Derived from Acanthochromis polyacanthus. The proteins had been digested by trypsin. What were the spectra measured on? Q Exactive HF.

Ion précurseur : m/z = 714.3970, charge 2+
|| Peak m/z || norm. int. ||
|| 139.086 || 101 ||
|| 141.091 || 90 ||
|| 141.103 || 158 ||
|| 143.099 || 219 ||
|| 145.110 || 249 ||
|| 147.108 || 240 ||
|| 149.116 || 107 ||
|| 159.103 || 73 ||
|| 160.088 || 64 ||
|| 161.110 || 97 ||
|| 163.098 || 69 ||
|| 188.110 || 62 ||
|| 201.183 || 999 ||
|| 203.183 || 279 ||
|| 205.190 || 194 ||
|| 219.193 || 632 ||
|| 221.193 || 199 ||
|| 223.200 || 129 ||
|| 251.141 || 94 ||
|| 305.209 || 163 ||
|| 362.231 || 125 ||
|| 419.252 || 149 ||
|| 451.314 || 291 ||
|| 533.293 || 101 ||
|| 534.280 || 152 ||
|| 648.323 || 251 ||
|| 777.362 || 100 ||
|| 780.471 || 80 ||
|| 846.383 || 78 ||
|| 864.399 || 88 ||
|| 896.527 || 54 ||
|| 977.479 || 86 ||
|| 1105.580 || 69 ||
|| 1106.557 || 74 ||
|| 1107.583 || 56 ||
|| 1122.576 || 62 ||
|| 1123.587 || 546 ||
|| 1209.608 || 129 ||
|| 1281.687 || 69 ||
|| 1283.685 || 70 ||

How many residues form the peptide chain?
Residue count: 8.

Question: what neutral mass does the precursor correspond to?
The expression (m/z − 1.00728) × 2 evaluates to 1426.779 Da.

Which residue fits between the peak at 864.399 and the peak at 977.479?
The interval measures 113.080 and matches leucine or isoleucine (L/I), residue mass 113.084.

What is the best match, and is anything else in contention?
{"[iTRAQ8plex]-GGNDESLK[iTRAQ8plex]": "99%"}

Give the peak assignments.
451.314 y1; 648.323 b4; 305.209 tag ion; 419.252 b2; 362.231 b1; 533.293 b3; 777.362 b5; 864.399 b6; 977.479 b7; 780.471 y4; 846.383 b6-H2O